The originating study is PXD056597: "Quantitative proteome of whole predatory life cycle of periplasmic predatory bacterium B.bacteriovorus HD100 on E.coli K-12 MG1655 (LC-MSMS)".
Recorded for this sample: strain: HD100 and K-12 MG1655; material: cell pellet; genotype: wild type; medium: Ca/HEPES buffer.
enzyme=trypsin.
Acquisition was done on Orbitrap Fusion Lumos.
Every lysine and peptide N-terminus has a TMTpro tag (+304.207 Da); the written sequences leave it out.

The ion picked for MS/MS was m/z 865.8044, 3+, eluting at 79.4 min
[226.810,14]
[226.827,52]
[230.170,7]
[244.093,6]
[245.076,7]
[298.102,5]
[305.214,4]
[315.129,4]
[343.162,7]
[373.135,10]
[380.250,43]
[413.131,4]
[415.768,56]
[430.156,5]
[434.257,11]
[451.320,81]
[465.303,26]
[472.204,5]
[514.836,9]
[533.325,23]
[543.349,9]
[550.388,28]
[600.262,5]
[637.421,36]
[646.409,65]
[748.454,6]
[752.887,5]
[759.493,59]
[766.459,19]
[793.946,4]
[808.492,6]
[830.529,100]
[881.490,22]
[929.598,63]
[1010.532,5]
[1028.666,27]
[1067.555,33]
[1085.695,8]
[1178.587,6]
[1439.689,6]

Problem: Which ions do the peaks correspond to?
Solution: 451.320 is y1; 550.388 is y2; 637.421 is y3; 766.459 is y4; 881.490 is y5; 1010.532 is y6; 1067.555 is y7; 1439.689 is y10; 434.257 is b1; 533.325 is b2; 646.409 is b3; 759.493 is b4; 830.529 is b5; 929.598 is b6; 1028.666 is b7; 1085.695 is b8; 748.454 is y4-H2O; 1178.587 is y8-NH3; 244.093 is int GAD; 245.076 is int DE; 315.129 is int EQG; 343.162 is int VGAD; 373.135 is int DEQ; 430.156 is int DEQG; 305.214 is tag ion

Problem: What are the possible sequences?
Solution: EVIIAVVGADEQGEDESVK
P(correct): 0.99
Lower-ranked matches: -

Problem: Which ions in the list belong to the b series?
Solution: b1, b2, b3, b4, b5, b6, b7 and b8.